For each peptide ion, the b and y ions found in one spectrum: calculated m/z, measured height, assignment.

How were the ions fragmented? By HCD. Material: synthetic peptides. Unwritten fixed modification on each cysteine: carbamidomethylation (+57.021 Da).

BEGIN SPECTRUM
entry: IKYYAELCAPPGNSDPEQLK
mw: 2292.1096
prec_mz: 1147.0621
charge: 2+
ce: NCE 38
147.113  2 "y1" | 242.186  14 "b2" | 260.197  5 "y2" | 388.255  8 "y3"
405.250  16 "b3" | 517.298  5 "y4" | 568.313  3 "b4" | 591.293  2 "y11++"
614.351  100 "y5" | 729.378  6 "y6" | 768.393  8 "b6" | 816.410  6 "y7"
881.477  2 "b7" | 930.453  2 "y8" | 987.474  9 "y9" | 1041.507  5 "b8"
1084.527  21 "y10" | 1112.544  6 "b9" | 1181.580  59 "y11" | 1252.617  5 "y12"
END SPECTRUM

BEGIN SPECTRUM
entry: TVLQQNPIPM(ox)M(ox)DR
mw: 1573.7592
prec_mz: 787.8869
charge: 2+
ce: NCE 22
175.119  1 "y1" | 201.123  6 "b2" | 290.146  1 "y2" | 314.207  4 "b3"
437.181  2 "y3" | 442.266  7 "b4" | 446.207  1 "y7++" | 503.228  1 "y8++"
567.258  3 "y9++" | 570.325  11 "b5" | 584.217  1 "y4" | 631.287  11 "y10++"
681.269  100 "y5" | 684.367  24 "b6" | 687.829  28 "y11++" | 737.363  1 "y12++"
781.420  3 "b7" | 794.354  3 "y6" | 891.406  46 "y7" | 894.504  32 "b8"
991.557  1 "b9" | 1005.449  19 "y8" | 1133.508  10 "y9" | 1138.593  1 "b10"
1261.566  3 "y10" | 1285.628  1 "b11" | 1374.650  2 "y11" | 1400.655  1 "b12"
END SPECTRUM

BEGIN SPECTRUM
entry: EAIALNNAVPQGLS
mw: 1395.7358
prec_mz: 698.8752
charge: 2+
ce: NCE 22
106.050  1 "y1" | 201.087  2 "b2" | 219.134  2 "y2" | 276.155  2 "y3"
314.171  3 "b3" | 385.208  4 "b4" | 404.214  1 "y4" | 498.292  4 "b5"
501.267  100 "y5" | 600.335  5 "y6" | 612.335  2 "b6" | 726.378  1 "b7"
785.415  1 "y8" | 797.415  6 "b8" | 896.484  32 "b9" | 899.458  2 "y9"
1012.542  1 "y10" | 1083.579  1 "y11" | 1121.595  2 "b11" | 1178.616  7 "b12"
END SPECTRUM

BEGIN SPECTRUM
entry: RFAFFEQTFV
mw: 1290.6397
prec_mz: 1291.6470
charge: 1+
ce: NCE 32
304.177  14 "b2" | 522.282  13 "b4" | 669.351  21 "b5" | 798.393  100 "b6"
1027.500  24 "b8" | 1174.568  24 "b9"
END SPECTRUM

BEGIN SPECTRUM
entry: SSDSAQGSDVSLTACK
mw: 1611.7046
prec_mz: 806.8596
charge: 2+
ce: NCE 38
147.113  18 "y1" | 175.071  42 "b2" | 290.098  37 "b3" | 307.143  100 "y2"
377.130  22 "b4" | 378.181  59 "y3" | 448.167  12 "b5" | 479.228  83 "y4"
592.312  25 "y5" | 679.344  50 "y6" | 778.413  19 "y7" | 893.440  11 "y8"
980.472  14 "y9" | 1037.493  39 "y10" | 1165.552  6 "y11" | 1236.589  3 "y12"
END SPECTRUM

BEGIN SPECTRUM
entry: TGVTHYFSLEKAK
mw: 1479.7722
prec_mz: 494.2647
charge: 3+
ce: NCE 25
147.113  4 "y1" | 159.076  21 "b2" | 173.626  1 "y3++" | 218.150  4 "y2"
238.147  1 "y4++" | 248.629  1 "b5++" | 258.145  6 "b3" | 294.689  3 "y5++"
330.161  4 "b6++" | 338.205  5 "y6++" | 346.245  4 "y3" | 359.193  2 "b4"
403.695  2 "b7++" | 411.740  2 "y7++" | 447.211  1 "b8++" | 475.287  12 "y4"
493.271  6 "y8++" | 496.251  6 "b5" | 503.753  1 "b9++" | 561.801  17 "y9++"
568.275  1 "b10++" | 588.372  9 "y5" | 612.325  58 "y10++" | 632.322  3 "b11++"
659.315  5 "b6" | 661.859  59 "y11++" | 667.841  4 "b12++" | 675.404  20 "y6"
690.370  100 "y12++" | 806.383  2 "b7" | 822.472  10 "y7" | 893.415  4 "b8"
985.535  8 "y8" | 1006.499  1 "b9" | 1122.594  1 "y9" | 1135.542  2 "b10"
END SPECTRUM

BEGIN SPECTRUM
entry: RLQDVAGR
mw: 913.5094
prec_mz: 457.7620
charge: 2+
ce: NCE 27
175.119  22 "y1" | 232.140  3 "y2" | 303.178  3 "y3" | 398.251  5 "b3"
402.246  100 "y4" | 513.278  98 "b4" | 517.273  5 "y5" | 612.346  13 "b5"
645.331  7 "y6" | 683.383  19 "b6" | 740.405  23 "b7" | 758.416  28 "y7"
END SPECTRUM

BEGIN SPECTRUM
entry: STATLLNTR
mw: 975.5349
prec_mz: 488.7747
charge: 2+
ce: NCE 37
175.119  24 "y1" | 189.087  32 "b2" | 260.124  3 "b3" | 276.167  9 "y2"
308.692  1 "y5++" | 359.216  1 "y6++" | 361.172  6 "b4" | 390.210  38 "y3"
474.256  1 "b5" | 503.294  100 "y4" | 616.378  69 "y5" | 701.383  1 "b7"
717.425  81 "y6" | 788.462  84 "y7" | 889.510  2 "y8"
END SPECTRUM

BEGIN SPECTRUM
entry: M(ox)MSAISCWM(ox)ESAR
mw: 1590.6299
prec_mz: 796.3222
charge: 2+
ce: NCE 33
175.119  21 "y1" | 246.156  5 "y2" | 279.083  100 "b2" | 333.188  19 "y3"
366.115  33 "b3" | 437.152  30 "b4" | 462.231  15 "y4" | 550.236  7 "b5"
609.266  11 "y5" | 795.345  18 "y6" | 955.376  22 "y7" | 1042.408  98 "y8"
1155.492  28 "y9" | 1226.529  24 "y10" | 1313.561  42 "y11"
END SPECTRUM

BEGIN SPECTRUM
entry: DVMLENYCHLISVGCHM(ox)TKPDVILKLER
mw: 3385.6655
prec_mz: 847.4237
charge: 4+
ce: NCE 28
175.119  27 "y1" | 215.103  100 "b2" | 346.143  59 "b3" | 417.246  13 "y3"
435.792  10 "y7++" | 459.227  11 "b4" | 541.832  6 "y9++" | 545.341  14 "y4"
605.880  5 "y10++" | 658.425  19 "y5" | 667.020  6 "y17+++" | 729.921  11 "y12++"
742.410  5 "y19+++" | 771.509  8 "y6" | 788.096  11 "y20+++" | 841.440  17 "y21+++"
870.577  11 "y7" | 878.466  5 "y14++" | 895.794  9 "y22+++" | 906.977  23 "y15++"
933.808  15 "y23+++" | 956.511  22 "y16++" | 976.822  30 "y24+++" | 1000.027  32 "y17++"
1014.517  38 "y25+++" | 1056.569  19 "y18++" | 1058.197  27 "y26+++" | 1082.657  68 "y9"
1113.111  7 "y19++" | 1181.640  15 "y20++" | 1210.752  7 "y10" | 1261.656  9 "y21++"
1311.799  6 "y11"
END SPECTRUM